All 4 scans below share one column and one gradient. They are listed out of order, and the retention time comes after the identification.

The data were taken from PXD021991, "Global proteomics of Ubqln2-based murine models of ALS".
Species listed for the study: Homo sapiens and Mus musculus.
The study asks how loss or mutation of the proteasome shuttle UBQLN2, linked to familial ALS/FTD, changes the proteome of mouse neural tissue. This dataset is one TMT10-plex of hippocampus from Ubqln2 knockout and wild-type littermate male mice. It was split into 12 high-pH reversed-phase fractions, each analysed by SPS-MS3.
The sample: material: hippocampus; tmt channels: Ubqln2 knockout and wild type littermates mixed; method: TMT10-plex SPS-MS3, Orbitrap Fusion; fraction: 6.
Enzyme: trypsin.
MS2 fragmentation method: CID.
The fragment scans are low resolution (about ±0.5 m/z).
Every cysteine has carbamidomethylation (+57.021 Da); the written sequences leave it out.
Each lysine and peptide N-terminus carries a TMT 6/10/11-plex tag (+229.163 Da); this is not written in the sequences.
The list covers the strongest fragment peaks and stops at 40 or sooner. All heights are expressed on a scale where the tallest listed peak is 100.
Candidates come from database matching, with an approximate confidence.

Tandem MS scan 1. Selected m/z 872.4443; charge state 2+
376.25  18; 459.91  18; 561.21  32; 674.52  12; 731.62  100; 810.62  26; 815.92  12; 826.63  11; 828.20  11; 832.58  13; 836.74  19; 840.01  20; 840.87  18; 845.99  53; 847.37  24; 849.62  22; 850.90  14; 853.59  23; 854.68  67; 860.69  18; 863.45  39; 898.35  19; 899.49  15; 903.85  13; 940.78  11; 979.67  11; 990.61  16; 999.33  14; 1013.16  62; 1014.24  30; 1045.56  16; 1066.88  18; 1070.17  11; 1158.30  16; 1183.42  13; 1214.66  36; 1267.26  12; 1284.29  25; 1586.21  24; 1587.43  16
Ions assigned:
  376.25 y1+ +K
  561.21 y4+ +GAG
  731.62 y6+ +GL
  845.99 y7+ +D
  1284.29 y10+ +CYD
  459.91 b2+ +MV
  898.35 b5+ +CYD
  1013.16 b6+ +D
  1070.17 b7+ +G
  1183.42 b8+ +L
  828.20 y7-H2O+
  863.45 precursor-H2O++
  1014.24 b6+ iso1
Assignment: MVCYDDGLGAGK
Confidence in the match: near certain, 99%
Close rivals: none found
RT: 93.2 min

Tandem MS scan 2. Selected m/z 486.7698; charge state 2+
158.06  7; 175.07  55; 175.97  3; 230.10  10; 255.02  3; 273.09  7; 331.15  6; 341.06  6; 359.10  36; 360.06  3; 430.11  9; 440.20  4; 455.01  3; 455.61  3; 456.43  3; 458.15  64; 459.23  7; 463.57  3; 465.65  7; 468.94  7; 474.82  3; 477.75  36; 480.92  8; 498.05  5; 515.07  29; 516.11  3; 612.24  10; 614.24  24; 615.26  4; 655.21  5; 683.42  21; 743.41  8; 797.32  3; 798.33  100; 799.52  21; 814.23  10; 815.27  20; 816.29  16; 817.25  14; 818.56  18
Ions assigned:
  175.07 y1+ +R
  515.07 y5+
  614.24 y6+ +V
  359.10 b1+ +E
  458.15 b2+ +V
  612.24 b4+ +PG
  683.42 b5+ +A
  798.33 b6+ +D
  158.06 y1-NH3+
  273.09 y2-NH3+
  498.05 y5-NH3+
  440.20 b2-H2O+
  331.15 a1+
  430.11 a2+
  477.75 precursor-H2O++
  360.06 b1+ iso1
  459.23 b2+ iso1
  516.11 y5+ iso1
  615.26 y6+ iso1
  799.52 b6+ iso1
Assignment: EVPGADR
Confidence in the match: very likely, 95%
Close rivals: none found
RT: 14.6 min

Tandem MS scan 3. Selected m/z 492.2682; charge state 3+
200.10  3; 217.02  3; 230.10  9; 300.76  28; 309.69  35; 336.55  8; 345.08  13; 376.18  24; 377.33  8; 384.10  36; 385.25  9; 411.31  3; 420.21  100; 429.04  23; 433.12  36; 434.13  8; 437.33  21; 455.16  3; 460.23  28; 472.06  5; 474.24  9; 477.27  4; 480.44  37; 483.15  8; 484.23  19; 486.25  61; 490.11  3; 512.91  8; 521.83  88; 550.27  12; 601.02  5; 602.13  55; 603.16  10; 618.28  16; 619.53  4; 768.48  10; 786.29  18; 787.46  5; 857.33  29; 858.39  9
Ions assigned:
  376.18 y1+ +K
  433.12 y2+ +G
  217.02 y2++
  490.11 y3+ +G
  618.28 y4+ +Q
  309.69 y4++
  345.08 y5++ +A
  437.33 y7++ +PS
  602.13 b3+ +NEE
  786.29 b5+ +PS
  857.33 b6+ +A
  429.04 b6++
  521.83 b8++ +QG
  550.27 b9++ +G
  455.16 b2-H2O+
  420.21 b6-H2O++
  484.23 b7-H2O++
  512.91 b8-H2O++
  486.25 precursor-H2O+++
  377.33 y1+ iso1
  434.13 y2+ iso1
  603.16 b3+ iso1
  787.46 b5+ iso1
  858.39 b6+ iso1
Assignment: NEEPSAQGGK
Confidence in the match: near certain, 99%
Close rivals: none found
RT: 16.7 min

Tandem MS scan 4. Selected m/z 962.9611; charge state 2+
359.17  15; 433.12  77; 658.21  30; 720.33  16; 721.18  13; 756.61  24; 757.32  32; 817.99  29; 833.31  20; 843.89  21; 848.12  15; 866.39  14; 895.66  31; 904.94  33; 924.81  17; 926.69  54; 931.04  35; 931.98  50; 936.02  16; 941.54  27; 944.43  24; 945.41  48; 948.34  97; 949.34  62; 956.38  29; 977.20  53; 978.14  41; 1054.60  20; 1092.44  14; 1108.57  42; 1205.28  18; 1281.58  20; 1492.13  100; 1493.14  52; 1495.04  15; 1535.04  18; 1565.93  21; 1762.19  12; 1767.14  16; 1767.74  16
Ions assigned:
  433.12 y2+ +GK
  977.20 y7+
  1092.44 y8+ +D
  359.17 b1+ +E
  833.31 b5+
  948.34 b6+ +D
  1108.57 b7+ +C
  720.33 y5+ or b4+
  1205.28 b8+ or y9+
  949.34 b6+ iso1
  978.14 y7+ iso1
Assignment: ECSNLDCPATDGK
Confidence in the match: near certain, 99%
Close rivals: none found
RT: 48.0 min